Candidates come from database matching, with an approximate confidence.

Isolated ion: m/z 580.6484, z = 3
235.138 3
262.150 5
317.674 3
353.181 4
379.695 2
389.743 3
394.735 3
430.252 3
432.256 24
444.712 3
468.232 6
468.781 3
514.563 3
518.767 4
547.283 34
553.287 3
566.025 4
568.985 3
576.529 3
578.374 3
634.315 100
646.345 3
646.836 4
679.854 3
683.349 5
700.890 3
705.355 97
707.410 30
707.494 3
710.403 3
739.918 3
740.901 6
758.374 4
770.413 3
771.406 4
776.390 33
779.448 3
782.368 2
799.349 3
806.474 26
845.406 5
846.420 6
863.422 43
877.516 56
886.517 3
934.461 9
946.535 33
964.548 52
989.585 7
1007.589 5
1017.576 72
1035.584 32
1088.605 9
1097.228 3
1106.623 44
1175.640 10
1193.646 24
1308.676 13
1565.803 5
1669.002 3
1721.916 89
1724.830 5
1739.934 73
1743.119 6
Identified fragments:
ion	m/z
y2	262.150
y4	432.256
y5	547.283
y6	634.315
y7	705.355
y7++	353.181
y8	776.390
y9	863.422
y10	934.461
b4	578.374
b5	707.410
b6	806.474
b7	877.516
b8	964.548
b9	1035.584
b10	1106.623
b11	1193.646
b12	1308.676
b13++	683.349
b15	1565.803
y8-H2O	758.374
y8-H2O++	379.695
y9-H2O	845.406
y13-H2O++	679.854
b6-H2O++	394.735
b7-H2O++	430.252
b8-H2O	946.535
b9-H2O	1017.576
b10-H2O	1088.605
b11-H2O	1175.640
a9	1007.589
p	1739.934
Proposed sequence: IHLK[hydroxyisobutyryl]EVASAASDGLSR
Match probability: 90%
Modified residues: hydroxyisobutyrylation on K4 | Molecular formula: C74H126N22O26 | From protein: Pleckstrin homology domain-containing family O member 2 (Plekho2, Q8K124) | Taxon: Mus musculus | Order not fixed by the main ion series: I1-K4

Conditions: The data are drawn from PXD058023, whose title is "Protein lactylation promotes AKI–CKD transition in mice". The sample was sourced from Mus musculus. Experimental condition: material: kidney. The proteins underwent trypsin digestion. The instrument was timsTOF Pro. Fragment peaks have been charge-reduced to 1+ wherever their charge could be determined.